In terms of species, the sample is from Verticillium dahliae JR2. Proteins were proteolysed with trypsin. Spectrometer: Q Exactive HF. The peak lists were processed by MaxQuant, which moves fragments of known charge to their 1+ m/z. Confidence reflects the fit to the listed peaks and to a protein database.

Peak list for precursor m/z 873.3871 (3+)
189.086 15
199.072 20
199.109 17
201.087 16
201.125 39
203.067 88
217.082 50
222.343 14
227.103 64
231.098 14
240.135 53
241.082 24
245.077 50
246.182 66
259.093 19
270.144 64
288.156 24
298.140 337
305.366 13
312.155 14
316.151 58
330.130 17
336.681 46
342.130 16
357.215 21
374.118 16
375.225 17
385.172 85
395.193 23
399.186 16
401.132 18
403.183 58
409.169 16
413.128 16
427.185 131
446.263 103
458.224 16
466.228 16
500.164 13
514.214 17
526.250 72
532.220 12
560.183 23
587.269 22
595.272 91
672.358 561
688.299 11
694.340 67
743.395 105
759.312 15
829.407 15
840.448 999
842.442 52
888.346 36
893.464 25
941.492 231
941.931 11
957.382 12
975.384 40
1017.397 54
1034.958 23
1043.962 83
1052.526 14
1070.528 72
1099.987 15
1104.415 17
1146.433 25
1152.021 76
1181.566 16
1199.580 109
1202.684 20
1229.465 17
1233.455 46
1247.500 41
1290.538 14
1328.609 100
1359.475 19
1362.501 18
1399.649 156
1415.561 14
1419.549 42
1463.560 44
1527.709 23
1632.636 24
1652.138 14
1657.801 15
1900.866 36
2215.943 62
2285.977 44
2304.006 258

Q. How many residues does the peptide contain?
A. Number of residues: 24.

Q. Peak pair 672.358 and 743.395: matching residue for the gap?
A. Observed difference: 71.037. Matching residue: alanine (A). Residue mass: 71.037.

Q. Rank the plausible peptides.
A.
1. DSISEGEDEEKAEEETPAPEAEVK, probability 99%

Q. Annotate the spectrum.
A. 246.182 is y2 | 375.225 is y3 | 446.263 is y4 | 288.156 is y5^2 | 672.358 is y6 | 336.681 is y6^2 | 743.395 is y7 | 840.448 is y8 | 941.492 is y9 | 1070.528 is y10 | 1199.580 is y11 | 1328.609 is y12 | 1399.649 is y13 | 1900.866 is y17 | 1043.962 is y19^2 | 2215.943 is y20 | 1152.021 is y21^2 | 203.067 is b2 | 316.151 is b3 | 403.183 is b4 | 532.220 is b5 | 1290.538 is b12 | 357.215 is y3-H2O | 1052.526 is y10-H2O | 1181.566 is y11-H2O | 941.931 is y17-H2O^2 | 1034.958 is y19-H2O^2 | 1099.987 is y20-NH3^2 | 2285.977 is y21-NH3 | 298.140 is b3-H2O | 385.172 is b4-H2O | 514.214 is b5-H2O | 189.086 is internal SE-CO | 199.072 is internal SE-H2O | 199.109 is internal TP | 201.087 is internal AE | 201.125 is internal SI | 217.082 is internal SE | 227.103 is internal PE | 231.098 is internal ET | 241.082 is internal EE-H2O | 245.077 is internal ED | 259.093 is internal EE | 270.144 is internal TPA | 330.130 is internal AEE | 374.118 is internal EDE | 395.193 is internal PAPE | 399.186 is internal ETPA | 427.185 is internal PEAE | 458.224 is internal EEKA | 466.228 is internal PAPEA | 526.250 is internal PEAEV | 595.272 is internal PAPEAE